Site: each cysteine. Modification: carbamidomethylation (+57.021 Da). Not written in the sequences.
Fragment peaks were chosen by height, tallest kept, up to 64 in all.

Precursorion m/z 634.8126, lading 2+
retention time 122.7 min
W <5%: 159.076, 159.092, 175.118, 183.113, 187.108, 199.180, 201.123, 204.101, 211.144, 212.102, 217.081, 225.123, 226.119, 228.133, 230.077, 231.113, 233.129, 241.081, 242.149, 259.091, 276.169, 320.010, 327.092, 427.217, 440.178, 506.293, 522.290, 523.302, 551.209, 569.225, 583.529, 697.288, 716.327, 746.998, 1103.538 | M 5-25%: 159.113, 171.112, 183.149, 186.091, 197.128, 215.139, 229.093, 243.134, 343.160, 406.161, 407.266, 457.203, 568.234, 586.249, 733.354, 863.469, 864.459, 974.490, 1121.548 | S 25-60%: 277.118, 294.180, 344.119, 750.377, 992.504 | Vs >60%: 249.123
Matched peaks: [(215.139, "int EL-CO"), (225.123, "int EL-H2O"), (228.133, "int LN"), (229.093, "int NN"), (230.077, "int ND"), (241.081, "int EE-H2O"), (243.134, "int EL"), (249.123, "a2+"), (259.091, "int EE"), (276.169, "y2-H2O+"), (277.118, "b2+"), (294.180, "y2+"), (343.160, "int NDL"), (344.119, "int NND"), (406.161, "b3+"), (407.266, "y3+"), (457.203, "int LNND"), (522.290, "y4+"), (733.354, "y6-NH3+"), (750.377, "y6+"), (863.469, "y7+"), (974.490, "y8-H2O+"), (992.504, "y8+"), (1103.538, "y9-H2O+"), (1121.548, "y9+")]
Best candidate: FEELNNDLFK (confidence 99%)
Modified residues: none | Monoisotopic mass: 1267.6085 Da | Precursor mass error: +1.7 ppm | Matched intensity: 73% | Backbone bonds with an ion: 7 of 9 | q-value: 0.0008

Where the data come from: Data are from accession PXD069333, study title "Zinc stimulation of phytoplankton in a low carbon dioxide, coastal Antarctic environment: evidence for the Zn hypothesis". The digestion used trypsin. Mass spectrometer: Orbitrap Fusion.